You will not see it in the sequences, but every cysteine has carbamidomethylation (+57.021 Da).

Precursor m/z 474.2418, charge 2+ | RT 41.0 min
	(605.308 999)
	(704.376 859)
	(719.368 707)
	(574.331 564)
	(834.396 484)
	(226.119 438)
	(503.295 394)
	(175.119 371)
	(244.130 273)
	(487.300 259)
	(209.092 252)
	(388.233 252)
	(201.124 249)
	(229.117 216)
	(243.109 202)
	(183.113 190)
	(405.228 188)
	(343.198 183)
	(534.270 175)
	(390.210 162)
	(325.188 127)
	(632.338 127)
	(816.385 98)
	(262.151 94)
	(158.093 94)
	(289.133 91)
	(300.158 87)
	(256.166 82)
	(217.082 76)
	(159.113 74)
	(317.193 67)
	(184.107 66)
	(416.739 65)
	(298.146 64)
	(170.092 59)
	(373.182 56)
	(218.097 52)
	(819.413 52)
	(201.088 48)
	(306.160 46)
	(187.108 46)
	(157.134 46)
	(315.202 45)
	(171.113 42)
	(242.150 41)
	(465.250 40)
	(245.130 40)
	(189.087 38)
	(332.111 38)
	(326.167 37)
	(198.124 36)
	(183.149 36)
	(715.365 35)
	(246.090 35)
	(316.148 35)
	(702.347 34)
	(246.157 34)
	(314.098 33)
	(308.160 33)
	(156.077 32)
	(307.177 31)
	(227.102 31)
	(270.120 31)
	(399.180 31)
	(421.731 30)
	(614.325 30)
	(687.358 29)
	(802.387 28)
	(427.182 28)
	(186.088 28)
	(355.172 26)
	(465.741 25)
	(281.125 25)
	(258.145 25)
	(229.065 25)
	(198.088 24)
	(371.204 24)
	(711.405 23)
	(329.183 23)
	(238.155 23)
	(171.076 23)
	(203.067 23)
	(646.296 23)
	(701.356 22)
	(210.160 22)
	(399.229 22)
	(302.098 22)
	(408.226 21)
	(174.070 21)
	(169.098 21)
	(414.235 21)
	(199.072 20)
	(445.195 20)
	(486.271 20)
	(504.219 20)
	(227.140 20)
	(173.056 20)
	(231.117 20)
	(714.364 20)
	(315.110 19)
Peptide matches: {"LDSELQSR": "99%"}
Mods: none; Monoisotopic mass: 946.4720 Da; Mass error: -3.1 ppm; Matched intensity: 32%; Bond coverage: 7 of 7; From protein: Uncharacterized protein (SPO2724, Q5LPX2); Residues: 501-508; Order not fixed by the main ion series: none
Interpreted peaks:
ion	m/z
y1-NH3	158.093
y1	175.119
a2	201.124
b2	229.117
y2	262.151
y5-NH3^2+	308.160
int DSE-H2O	314.098
b3	316.148
int LQS	329.183
int DSE	332.111
y3-NH3	373.182
y3	390.210
b4-H2O	427.182
b4	445.195
y4-NH3	486.271
y4	503.295
y5-H2O	614.325
y5	632.338
y6-H2O	701.356
y6-NH3	702.347
y6	719.368
y7-H2O	816.385
y7	834.396
Likely also present: DKVAEVMR, 2+, precursor 474.25. Ions: b2 244.130, y2 306.160, b3 343.198, y3 405.228, b4 414.235, y4 534.270, y5 605.308, y6 704.376

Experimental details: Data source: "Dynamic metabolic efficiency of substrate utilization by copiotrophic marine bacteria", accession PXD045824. The study's record names Alteromonas macleodii and Ruegeria pomeroyi DSS-3. The sample: strain: DSS-3; material: cells; medium: acetate. Proteolysis: trypsin. Measurements were performed with Orbitrap Fusion as the instrument.